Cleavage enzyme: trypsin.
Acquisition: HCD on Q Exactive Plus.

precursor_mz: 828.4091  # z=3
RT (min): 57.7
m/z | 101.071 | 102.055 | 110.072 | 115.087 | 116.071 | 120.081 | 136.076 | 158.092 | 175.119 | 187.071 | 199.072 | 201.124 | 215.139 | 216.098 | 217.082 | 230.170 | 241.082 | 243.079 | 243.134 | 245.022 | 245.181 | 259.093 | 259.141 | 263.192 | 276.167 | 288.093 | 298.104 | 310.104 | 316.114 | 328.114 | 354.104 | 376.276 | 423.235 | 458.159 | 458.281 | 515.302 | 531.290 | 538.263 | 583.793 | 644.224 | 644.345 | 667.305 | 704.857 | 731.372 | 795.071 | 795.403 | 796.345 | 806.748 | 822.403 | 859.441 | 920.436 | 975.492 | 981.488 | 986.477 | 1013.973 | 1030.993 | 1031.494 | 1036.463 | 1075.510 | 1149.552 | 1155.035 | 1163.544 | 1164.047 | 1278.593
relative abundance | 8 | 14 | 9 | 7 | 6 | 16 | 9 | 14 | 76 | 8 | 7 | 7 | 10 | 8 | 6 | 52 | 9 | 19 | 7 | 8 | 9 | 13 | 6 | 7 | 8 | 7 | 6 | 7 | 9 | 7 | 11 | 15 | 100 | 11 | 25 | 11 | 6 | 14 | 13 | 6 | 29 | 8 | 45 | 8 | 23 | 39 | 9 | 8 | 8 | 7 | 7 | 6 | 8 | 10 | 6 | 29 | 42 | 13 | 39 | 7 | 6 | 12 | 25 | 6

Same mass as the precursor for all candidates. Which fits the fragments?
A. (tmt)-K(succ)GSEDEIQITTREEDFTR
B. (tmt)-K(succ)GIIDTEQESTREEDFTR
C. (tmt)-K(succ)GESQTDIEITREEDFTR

Result: C, (tmt)-K(succ)GESQTDIEITREEDFTR.

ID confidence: good
Peak annotations:
101.071 → immonium Q
102.055 → immonium E
120.081 → immonium F
158.092 → y1-17
175.119 → y1
187.071 → internal GE
199.072 → internal ES-18
215.139 → internal IT
216.098 → internal SQ
217.082 → internal ES
230.170 → tag ion
241.082 → internal EE-18
243.134 → internal IE
259.093 → internal EE
259.141 → y2-17
276.167 → y2
423.235 → y3
458.281 → b1
515.302 → b2
538.263 → y4
583.793 → y9^2
644.345 → b3
667.305 → y5
704.857 → y11^2
731.372 → b4
796.345 → y6
822.403 → p-18^3
859.441 → b5
920.436 → y15^2
1030.993 → b15^2
1031.494 → b15^2 M+1
1036.463 → y8-17
1075.510 → b7
1149.552 → y9-17
1278.593 → y10-17